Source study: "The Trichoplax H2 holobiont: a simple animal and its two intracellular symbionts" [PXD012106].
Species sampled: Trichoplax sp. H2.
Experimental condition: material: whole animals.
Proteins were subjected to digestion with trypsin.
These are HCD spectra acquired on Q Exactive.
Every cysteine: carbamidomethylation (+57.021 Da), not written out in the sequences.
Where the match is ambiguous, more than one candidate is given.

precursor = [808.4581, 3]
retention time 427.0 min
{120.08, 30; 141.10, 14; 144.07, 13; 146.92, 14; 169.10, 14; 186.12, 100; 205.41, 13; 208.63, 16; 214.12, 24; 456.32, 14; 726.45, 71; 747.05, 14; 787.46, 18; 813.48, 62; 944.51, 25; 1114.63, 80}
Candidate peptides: {"NVTAEQLDVLLLGLMSPEVILR": "possible"}
Neutral mass: 2422.352 Da
Peaks accounted for:
{120.08, 30 <none>; 141.10, 14 <none>; 144.07, 13 <none>; 146.92, 14 <none>; 169.10, 14 <none>; 186.12, 100 <a_2>; 205.41, 13 <none>; 208.63, 16 <none>; 214.12, 24 <b_2>; 456.32, 14 <none>; 726.45, 71 <y_6>; 747.05, 14 <none>; 787.46, 18 <none>; 813.48, 62 <y_7>; 944.51, 25 <y_8>; 1114.63, 80 <y_10>}